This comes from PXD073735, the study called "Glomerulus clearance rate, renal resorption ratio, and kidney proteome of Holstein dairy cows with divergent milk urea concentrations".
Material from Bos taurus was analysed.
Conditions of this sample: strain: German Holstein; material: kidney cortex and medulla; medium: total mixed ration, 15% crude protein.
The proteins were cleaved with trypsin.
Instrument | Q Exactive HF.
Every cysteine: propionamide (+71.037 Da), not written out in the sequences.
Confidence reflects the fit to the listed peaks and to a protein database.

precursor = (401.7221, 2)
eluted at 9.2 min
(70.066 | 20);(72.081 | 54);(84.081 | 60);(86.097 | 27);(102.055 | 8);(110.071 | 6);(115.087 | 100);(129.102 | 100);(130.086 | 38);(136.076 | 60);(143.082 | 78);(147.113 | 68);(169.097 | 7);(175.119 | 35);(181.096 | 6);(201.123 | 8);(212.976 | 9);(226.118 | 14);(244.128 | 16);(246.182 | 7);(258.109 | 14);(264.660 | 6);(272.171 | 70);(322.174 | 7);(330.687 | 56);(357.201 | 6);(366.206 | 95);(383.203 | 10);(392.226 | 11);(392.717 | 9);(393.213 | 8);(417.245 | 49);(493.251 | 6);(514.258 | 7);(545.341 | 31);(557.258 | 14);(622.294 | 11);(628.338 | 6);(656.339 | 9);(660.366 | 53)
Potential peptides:
- AADKGNVK (confidence 0.99)
Molecular formula: C33H59N11O12; Monoisotopic mass: 801.4345 Da; Explained intensity: 73%; Backbone bonds with an ion: 6 of 7; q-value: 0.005; Neutral mass: 801.430 Da
Fragment annotation: 72.081 [V immonium], 84.081 [K-NH3 immonium], 115.087 [a2], 129.102 [y1-H2O], 130.086 [y1-NH3], 143.082 [b2], 147.113 [y1], 244.128 [DK internal], 246.182 [y2], 258.109 [b3], 264.660 [y5-NH3 2+], 322.174 [y6-NH3 2+], 330.687 [y6 2+], 357.201 [y7-H2O 2+], 366.206 [y7 2+], 392.717 [precursor-H2O 2+], 393.213 [precursor-NH3 2+], 417.245 [y4], 545.341 [y5], 628.338 [a7], 656.339 [b7], 660.366 [y6]